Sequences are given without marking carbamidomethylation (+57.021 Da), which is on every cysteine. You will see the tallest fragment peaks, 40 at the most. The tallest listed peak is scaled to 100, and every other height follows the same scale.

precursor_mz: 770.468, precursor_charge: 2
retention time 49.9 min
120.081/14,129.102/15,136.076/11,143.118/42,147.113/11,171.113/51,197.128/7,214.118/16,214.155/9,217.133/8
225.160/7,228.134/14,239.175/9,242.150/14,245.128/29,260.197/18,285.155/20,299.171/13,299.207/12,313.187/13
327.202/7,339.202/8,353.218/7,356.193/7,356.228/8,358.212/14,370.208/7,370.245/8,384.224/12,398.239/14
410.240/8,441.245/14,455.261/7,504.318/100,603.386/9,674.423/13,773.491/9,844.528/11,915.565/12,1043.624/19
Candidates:
#1 AVVGGLGAAAVAVPFIK (confidence 0.99)
PTMs: none | Formula: C73H122N18O18 | Calculated monoisotopic mass: 1538.9184 Da | Explained intensity: 82% | Backbone bonds with an ion: 12 of 16 | Species: Aliivibrio salmonicida | Measured neutral mass: 1538.921 Da | Cleavage: one end was not made by the enzyme | Order taken from the database: A1-V2, V3-G4, G7-A8, P14-F15
Peaks accounted for:
120.081/14 Imm-F,129.102/15 y1-H2O,136.076/11 unassigned,143.118/42 a2,147.113/11 y1,171.113/51 b2,197.128/7 internal-VP,214.118/16 internal-VGG,214.155/9 unassigned,217.133/8 internal-PF-CO
225.160/7 unassigned,228.134/14 internal-GGL,239.175/9 unassigned,242.150/14 internal-LGA,245.128/29 internal-PF,260.197/18 y2,285.155/20 internal-GGLG,299.171/13 internal-GLGA,299.207/12 a4,313.187/13 internal-VVGG
327.202/7 b4,339.202/8 unassigned,353.218/7 unassigned,356.193/7 unassigned,356.228/8 a5,358.212/14 internal-PFI,370.208/7 unassigned,370.245/8 unassigned,384.224/12 b5,398.239/14 unassigned
410.240/8 unassigned,441.245/14 unassigned,455.261/7 unassigned,504.318/100 y4,603.386/9 y5,674.423/13 y6,773.491/9 y7,844.528/11 y8,915.565/12 y9,1043.624/19 y11

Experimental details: Sampled organism(s): Aliivibrio salmonicida LFI1238. Experimental condition: strain: LFI1238; medium: minimal medium with 1% beta-chitin as sole carbon source; time: mid-exponential phase. Enzyme: trypsin. Instrument: Q Exactive; fragmentation: HCD.